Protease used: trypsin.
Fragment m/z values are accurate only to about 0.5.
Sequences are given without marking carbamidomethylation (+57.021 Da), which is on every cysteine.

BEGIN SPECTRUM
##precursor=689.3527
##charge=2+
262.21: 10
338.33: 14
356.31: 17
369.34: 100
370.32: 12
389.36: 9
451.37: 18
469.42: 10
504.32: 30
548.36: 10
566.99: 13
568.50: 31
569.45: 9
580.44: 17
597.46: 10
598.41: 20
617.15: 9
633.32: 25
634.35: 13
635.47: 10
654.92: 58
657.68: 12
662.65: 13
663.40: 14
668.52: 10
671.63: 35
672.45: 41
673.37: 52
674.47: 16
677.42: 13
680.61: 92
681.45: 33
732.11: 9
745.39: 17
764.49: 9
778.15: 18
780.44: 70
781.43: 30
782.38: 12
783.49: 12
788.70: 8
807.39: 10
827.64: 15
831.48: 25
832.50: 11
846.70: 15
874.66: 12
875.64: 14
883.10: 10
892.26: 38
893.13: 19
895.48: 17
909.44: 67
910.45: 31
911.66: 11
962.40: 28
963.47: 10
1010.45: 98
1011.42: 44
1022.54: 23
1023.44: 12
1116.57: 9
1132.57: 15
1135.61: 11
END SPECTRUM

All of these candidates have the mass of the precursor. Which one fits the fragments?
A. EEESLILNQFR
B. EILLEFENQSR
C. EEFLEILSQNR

EILLEFENQSR (B). The matched b and y ions number 1 for A, 14 for B and 3 for C.

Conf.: very high, 99%
Peaks accounted for:
prec-18^2+ 680.61
y6 780.44
y7 909.44
y7 iso1 910.45
y9^2+ 568.50
y6 iso1 781.43
y4 504.32
y5 633.32
y8 1022.54
b5 598.41
b4-18 451.37
b3 356.31
b5-18 580.44
b6 745.39
b3-18 338.33
y5 iso1 634.35
y8 iso1 1023.44
y9 1135.61
y2 262.21
b4 469.42
b9 1116.57